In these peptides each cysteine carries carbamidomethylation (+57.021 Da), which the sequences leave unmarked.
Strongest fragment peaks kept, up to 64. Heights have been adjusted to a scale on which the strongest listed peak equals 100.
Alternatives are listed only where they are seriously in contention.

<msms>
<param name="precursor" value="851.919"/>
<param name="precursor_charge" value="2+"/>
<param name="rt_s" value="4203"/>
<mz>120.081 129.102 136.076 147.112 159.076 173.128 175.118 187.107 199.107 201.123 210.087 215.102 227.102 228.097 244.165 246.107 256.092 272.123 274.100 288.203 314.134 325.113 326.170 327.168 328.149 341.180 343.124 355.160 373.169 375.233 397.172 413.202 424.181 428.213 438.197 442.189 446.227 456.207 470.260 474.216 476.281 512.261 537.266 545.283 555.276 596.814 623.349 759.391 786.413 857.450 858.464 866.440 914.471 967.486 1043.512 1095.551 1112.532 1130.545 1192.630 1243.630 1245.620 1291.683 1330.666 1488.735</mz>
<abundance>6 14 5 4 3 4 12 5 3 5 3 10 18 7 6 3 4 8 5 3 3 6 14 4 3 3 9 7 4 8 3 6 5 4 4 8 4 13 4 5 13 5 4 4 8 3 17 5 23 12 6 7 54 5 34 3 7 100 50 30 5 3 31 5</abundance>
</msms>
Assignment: VDGTSLSEGAYFTSIR
Probability: 99%
Modified residues: none; Formula: C74H115N19O27; Intensity explained: 65%; Backbone bonds with an ion: 14 of 15; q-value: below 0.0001; Protein match: Tripeptidyl-peptidase 2 (100122357, A0A7M7IQV3); Location: 607-622; Observed mass: 1701.823 Da
Annotation: 120.081 imm(F) | 136.076 imm(Y) | 159.076 internal GT | 173.128 internal SL-CO | 175.118 y1 | 187.107 a2 | 201.123 internal SL | 215.102 b2 | 228.097 internal GTS-H2O | 246.107 internal GTS | 256.092 internal DGT-H2O | 272.123 b3 | 274.100 internal DGT | 288.203 y2 | 355.160 b4-H2O | 373.169 b4 | 375.233 y3 | 442.189 b5-H2O | 476.281 y4 | 555.276 b6-H2O | 623.349 y5 | 786.413 y6 | 857.450 y7 | 914.471 y8 | 1043.512 y9 | 1112.532 y10-H2O | 1130.545 y10 | 1243.630 y11 | 1330.666 y12 | 1488.735 y14

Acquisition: The biological source of the sample is Nasonia vitripennis. The protein sample was treated with trypsin for digestion. Source instrument: Q Exactive HF.